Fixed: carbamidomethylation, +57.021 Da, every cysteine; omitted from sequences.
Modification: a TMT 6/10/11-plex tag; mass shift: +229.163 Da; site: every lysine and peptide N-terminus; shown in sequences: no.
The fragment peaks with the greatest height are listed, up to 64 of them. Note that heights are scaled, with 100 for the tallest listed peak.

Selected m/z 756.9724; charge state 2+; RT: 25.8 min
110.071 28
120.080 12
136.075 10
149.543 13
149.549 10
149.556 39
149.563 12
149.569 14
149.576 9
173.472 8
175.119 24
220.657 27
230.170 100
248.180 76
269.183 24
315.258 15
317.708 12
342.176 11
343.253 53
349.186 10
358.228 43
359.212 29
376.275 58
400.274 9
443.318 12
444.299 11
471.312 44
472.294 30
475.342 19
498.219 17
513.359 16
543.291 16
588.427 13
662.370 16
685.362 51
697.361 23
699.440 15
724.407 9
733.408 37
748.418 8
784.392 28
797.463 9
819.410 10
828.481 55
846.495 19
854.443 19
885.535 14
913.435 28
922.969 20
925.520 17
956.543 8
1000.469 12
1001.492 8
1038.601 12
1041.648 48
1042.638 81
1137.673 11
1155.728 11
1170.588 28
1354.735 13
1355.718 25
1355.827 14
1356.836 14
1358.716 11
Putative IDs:
  QIPVEQ[+0.9840]LVK (confidence 0.55)
Interpreted peaks: cleaved tag 230.17; b1 358.23; y1 376.28; a2 443.32; b2 471.31; y2 475.34; y3 588.43; b6 925.52; b7 1038.60; y7 1042.64; b8 1137.67; y8 1155.73

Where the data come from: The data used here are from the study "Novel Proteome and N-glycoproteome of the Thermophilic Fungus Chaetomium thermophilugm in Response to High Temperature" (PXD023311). The sample under study is from Thermochaetoides thermophila. Sample details: strain: CGMCC 3.17990; material: mycelium; medium: CCM medium; time: 3 days growth; temperature: 30, 50 and 55 °C mixed in one TMT set; fraction: 18. The enzyme used for digestion was trypsin. Fragment spectra were generated by HCD and measured on Q Exactive Plus.